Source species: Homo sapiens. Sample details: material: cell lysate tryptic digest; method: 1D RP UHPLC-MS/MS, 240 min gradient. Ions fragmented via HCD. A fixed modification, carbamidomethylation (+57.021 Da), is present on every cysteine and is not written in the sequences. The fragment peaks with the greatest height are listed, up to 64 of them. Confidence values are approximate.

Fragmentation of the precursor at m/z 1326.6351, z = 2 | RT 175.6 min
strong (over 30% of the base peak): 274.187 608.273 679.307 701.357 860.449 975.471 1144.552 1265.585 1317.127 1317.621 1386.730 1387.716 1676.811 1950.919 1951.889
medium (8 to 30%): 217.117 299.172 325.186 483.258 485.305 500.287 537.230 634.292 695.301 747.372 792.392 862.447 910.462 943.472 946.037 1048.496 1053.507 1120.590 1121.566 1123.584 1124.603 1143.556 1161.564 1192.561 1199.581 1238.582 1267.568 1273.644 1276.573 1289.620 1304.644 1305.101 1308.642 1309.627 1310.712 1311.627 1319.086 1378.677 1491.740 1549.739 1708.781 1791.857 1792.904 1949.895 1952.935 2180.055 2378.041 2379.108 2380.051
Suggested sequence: KDDQFLLDGQLLPDNFIAACTEK via the M+1 peak
P(correct): 90%
Competing matches: none
Formula: C117H183N29O39S
Theoretical neutral mass: 2650.2949 Da
Explained intensity: 42%
Backbone bonds with an ion: 12 of 22
Source protein: S-formylglutathione hydrolase (ESD, P10768)
Residues: 224-246
Neutral mass: 2651.256 Da (M+1 peak)
Residues whose order the peaks leave open: K1-F5, G9-Q10, P13-D14, N15-F16, C20-K23
Assignments: {"1265.585": "y11", "1317.621": "precursor-NH3 2+", "1386.730": "b12", "975.471": "b8", "1676.811": "y15", "679.307": "y6", "860.449": "b7", "608.273": "y5", "1317.127": "precursor-H2O 2+", "1053.507": "y9", "537.230": "y4", "1378.677": "y12", "1273.644": "b11", "1791.857": "y16", "1491.740": "y13", "299.172": "int GQL", "792.392": "y7", "747.372": "b6", "634.292": "b5"}